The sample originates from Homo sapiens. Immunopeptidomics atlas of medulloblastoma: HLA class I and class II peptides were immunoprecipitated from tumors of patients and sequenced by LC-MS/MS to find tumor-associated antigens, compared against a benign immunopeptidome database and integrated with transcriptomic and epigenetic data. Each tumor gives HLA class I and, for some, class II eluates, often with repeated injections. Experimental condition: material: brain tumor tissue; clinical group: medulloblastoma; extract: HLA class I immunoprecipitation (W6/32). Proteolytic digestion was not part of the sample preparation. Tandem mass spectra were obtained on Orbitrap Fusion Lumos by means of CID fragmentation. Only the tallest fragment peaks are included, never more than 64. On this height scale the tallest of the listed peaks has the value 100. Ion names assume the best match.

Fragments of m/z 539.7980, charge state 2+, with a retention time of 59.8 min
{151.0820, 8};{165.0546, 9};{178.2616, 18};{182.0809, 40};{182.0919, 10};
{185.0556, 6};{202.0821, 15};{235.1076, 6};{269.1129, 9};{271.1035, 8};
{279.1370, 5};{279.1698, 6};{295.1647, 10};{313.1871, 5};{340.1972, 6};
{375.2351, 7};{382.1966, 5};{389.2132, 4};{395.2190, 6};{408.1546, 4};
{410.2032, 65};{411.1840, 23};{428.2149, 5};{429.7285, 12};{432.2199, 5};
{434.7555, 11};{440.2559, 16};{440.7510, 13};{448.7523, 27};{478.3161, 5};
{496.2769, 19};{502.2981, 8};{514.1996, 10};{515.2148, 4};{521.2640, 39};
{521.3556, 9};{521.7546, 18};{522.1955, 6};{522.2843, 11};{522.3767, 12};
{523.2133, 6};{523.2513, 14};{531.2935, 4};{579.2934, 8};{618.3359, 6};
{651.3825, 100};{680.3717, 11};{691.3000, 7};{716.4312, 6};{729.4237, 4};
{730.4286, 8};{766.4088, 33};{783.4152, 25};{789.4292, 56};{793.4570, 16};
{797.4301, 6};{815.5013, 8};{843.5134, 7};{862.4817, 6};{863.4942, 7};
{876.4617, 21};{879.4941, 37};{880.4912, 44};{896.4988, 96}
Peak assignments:
182.0809	y1 +Y
269.1129	y2 +S
382.1966	y3 +L
651.3825	y5 +IR
766.4088	y6 +D
879.4941	y7 +L
313.1871	b3 +QAL
428.2149	b4 +D
182.0919	b2-H2O
410.2032	b4-H2O
411.1840	b4-NH3
680.3717	b6-NH3
340.1972	b6-H2O++
793.4570	b7-NH3
880.4912	b8-NH3
440.7510	b8-NH3++
Rank 1: QALDIRLSY
How sure: confident, 99%
Mods: none; Matched intensity: 41%; Bonds covered: 6 of 8; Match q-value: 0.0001; Species: Homo sapiens; Neutral mass: 1077.581 Da; Residues whose order the peaks leave open: Q1-A2, I5-R6